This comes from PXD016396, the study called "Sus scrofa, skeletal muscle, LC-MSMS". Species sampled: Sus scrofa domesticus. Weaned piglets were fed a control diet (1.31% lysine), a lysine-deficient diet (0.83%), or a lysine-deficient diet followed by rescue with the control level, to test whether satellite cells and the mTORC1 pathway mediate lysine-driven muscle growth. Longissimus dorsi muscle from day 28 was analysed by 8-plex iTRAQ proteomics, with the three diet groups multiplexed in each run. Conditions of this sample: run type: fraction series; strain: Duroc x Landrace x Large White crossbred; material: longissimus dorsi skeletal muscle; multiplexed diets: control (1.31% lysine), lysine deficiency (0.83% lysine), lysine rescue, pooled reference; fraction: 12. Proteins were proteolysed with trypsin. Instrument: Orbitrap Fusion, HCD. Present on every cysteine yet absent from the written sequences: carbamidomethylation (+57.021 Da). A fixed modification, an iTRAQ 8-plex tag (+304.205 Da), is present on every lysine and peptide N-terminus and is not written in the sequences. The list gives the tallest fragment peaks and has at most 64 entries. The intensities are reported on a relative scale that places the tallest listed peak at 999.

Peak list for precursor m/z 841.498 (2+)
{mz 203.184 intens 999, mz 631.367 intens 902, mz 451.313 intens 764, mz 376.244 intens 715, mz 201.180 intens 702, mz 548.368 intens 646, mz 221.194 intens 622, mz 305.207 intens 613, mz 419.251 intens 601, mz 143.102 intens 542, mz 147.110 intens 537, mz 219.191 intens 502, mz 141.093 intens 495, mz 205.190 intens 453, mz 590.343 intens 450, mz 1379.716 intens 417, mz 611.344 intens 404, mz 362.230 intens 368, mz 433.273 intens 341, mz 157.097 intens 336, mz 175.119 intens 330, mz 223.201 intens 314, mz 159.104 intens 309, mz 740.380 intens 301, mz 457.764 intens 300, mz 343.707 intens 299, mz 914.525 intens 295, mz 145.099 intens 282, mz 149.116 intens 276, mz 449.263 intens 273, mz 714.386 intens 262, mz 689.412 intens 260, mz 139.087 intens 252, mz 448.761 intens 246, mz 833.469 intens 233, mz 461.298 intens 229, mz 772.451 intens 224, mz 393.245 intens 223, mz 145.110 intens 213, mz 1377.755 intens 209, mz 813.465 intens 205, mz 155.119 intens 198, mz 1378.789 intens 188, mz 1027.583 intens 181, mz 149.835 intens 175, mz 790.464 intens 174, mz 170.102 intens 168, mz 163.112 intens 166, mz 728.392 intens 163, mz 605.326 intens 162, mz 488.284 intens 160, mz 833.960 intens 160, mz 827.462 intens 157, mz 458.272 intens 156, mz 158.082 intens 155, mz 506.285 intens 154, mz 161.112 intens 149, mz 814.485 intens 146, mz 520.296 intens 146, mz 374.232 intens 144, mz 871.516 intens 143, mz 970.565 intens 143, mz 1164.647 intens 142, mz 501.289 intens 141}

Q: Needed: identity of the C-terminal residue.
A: The residue is lysine (K).

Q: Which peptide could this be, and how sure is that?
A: GVEVTVSSAPK, 0.99

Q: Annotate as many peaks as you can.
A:
362.230  b1
451.313  y1
461.298  b2
488.284  y7-H2O++
548.368  y2
590.343  b3
611.344  y9++
689.412  b4
772.451  b5-H2O
790.464  b5
871.516  b6-H2O

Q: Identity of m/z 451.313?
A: Peak m/z 451.313 -> y1: the last residue (K), charge 1+.

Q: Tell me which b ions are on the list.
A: b1, b2, b3, b4 and b5.